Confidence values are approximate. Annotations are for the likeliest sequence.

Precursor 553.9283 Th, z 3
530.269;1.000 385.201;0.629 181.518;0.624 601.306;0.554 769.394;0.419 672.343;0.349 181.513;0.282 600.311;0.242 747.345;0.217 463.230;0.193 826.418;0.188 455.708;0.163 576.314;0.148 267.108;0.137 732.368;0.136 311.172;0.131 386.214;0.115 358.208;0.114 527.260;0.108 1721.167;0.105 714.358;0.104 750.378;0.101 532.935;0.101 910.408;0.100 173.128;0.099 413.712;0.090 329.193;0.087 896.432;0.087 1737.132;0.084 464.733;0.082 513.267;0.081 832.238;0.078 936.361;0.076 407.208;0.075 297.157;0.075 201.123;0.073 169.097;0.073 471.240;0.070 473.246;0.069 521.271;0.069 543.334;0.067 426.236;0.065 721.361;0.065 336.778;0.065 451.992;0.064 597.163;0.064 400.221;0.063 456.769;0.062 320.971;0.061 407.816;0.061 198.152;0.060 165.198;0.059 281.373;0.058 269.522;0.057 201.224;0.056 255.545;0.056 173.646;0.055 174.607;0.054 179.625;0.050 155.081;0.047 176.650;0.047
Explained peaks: y4+ = 358.208; y6+ = 600.311; y7+ = 747.345; y8+ = 910.408; y8++ = 455.708; b2+ = 267.108; b4+ = 463.230; b5+ = 576.314; b7+ = 750.378; b7-H2O+ = 732.368
Leading candidate: [Acetyl]-SHPVISSYM[Oxidation]NQGGPK (0.90)
Elemental formula: C71H110N20O24S
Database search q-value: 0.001
Observed mass: 1658.763 Da
Residues the ladder does not order: S1-H2, P3-V4, N10-Q11, G12-K15
Probably co-isolated: VTQAFSSLGPAAGSGGPR, charge 3, m/z 553.95; its peaks: b2+ = 201.123; y3+ = 329.193; y4+ = 386.214; b4+ = 400.221; y5+ = 473.246; y6+ = 530.269; y7+ = 601.306; y8+ = 672.343; y9+ = 769.394; y10+ = 826.418

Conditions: Material from Chlamydomonas reinhardtii was analysed. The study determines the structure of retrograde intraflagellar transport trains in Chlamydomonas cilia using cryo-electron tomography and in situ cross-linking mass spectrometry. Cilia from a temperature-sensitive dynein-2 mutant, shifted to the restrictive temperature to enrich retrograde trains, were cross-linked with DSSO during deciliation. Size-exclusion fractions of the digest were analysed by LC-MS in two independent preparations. Sample conditions: strain: CC-4422 (dhc1b-3, mt+); genotype: dhc1b-3 temperature-sensitive dynein-2 heavy chain mutant; material: cilia; treatment: 34 °C for 10 hours, in situ DSSO cross-linking; medium: Tris-acetate-phosphate (TAP); extract: DSSO cross-linked peptides, size exclusion chromatography fraction; fraction: SEC C4. Enzyme used for proteolysis: trypsin. Spectrometer: Orbitrap Eclipse.